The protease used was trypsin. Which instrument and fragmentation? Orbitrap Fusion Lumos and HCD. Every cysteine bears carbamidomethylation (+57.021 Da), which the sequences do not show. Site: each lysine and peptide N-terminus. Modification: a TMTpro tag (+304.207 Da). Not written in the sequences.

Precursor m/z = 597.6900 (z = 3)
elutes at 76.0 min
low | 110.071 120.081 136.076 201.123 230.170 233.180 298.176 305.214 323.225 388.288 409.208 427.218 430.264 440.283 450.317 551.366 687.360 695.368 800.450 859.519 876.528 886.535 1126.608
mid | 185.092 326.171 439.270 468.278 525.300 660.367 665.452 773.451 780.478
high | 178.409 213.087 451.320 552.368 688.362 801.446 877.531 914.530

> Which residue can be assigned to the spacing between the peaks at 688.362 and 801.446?
The observed gap, 113.084, agrees with the residue mass of leucine or isoleucine (L/I), 113.084.

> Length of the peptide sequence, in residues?
The peptide has 10 residues.

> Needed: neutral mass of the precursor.
1790.048 Da, found by subtracting 1.00728 from the m/z and multiplying the difference by 3.

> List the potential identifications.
{"YGYILPDITK": "99%"}

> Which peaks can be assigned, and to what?
451.320 -> y1, 552.368 -> y2, 665.452 -> y3, 780.478 -> y4, 877.531 -> y5, 439.270 -> y5 2+, 468.278 -> b1, 525.300 -> b2, 688.362 -> b3, 801.446 -> b4, 914.530 -> b5, 1126.608 -> b7, 859.519 -> y5-H2O, 430.264 -> y5-H2O 2+, 440.283 -> a1, 660.367 -> a3, 773.451 -> a4, 886.535 -> a5, 185.092 -> int PD-CO, 213.087 -> int PD, 326.171 -> int LPD, 427.218 -> int PDIT, 136.076 -> imm. Y, 305.214 -> cleaved tag

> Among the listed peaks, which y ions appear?
y1, y2, y3, y4 and y5.

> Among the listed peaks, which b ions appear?
b1, b2, b3, b4, b5 and b7.

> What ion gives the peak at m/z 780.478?
It is y4 at m/z 780.478: the last 4 residues (DITK), charge 1+.

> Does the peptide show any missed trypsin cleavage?
None present.